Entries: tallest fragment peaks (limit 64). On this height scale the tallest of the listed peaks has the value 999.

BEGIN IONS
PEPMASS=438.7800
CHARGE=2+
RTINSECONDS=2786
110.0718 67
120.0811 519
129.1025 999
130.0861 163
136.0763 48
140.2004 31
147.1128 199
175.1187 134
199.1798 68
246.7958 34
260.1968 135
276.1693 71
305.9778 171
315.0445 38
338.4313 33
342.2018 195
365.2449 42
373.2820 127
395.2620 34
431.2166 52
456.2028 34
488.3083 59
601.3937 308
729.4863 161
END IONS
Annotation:
- y1, 147.1128
- y2, 260.1968
- y3, 373.2820
- y4, 488.3083
- y5, 601.3937
- y6, 729.4863
- y6++, 365.2449
- b2, 276.1693
- y1-H2O, 129.1025
- y1-NH3, 130.0861
- int. LDI, 342.2018
- imm. F, 120.0811
Peptide: FKLDILK
Assignment confidence: 99%
Chemical formula: C43H73N9O10
Monoisotopic mass: 875.5480 Da
Bonds covered: 6 of 6
Protein: TBC1 domain family member 4 (TBC1D4, O60343)
Species: Homo sapiens

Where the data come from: Source species: Homo sapiens. The sample: run type: fraction series; material: kidney cortex biopsy, pooled; fraction: gel slice 06. Proteins were cut into peptides with trypsin. Instrument = Q Exactive HF.